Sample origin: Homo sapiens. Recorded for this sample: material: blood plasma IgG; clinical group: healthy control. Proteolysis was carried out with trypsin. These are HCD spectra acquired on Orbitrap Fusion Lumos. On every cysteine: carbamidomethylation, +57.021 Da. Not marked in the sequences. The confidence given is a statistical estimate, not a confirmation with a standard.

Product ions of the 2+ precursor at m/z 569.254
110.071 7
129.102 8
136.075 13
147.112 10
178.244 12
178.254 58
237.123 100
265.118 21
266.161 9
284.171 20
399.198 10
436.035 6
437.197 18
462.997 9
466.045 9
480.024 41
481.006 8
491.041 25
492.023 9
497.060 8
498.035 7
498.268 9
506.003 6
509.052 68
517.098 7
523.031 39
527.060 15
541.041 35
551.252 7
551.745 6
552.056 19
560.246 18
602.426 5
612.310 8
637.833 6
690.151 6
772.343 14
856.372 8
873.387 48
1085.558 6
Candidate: TYTCNVDHK [99%]
Molecular formula: C47H72N14O17S | Intensity explained: 42% | Backbone bonds with an ion: 7 of 8 | Neutral mass: 1136.493 Da
Marked peaks:
237.123	a2+
873.387	y7+
265.118	b2+
284.171	y2+
437.197	y7++
560.246	prec-H2O++
772.343	y6+
136.075	immonium Y
147.112	y1+
399.198	y3+
498.268	y4+
266.161	y2-H2O+
129.102	y1-H2O+
612.310	y5+
110.071	immonium H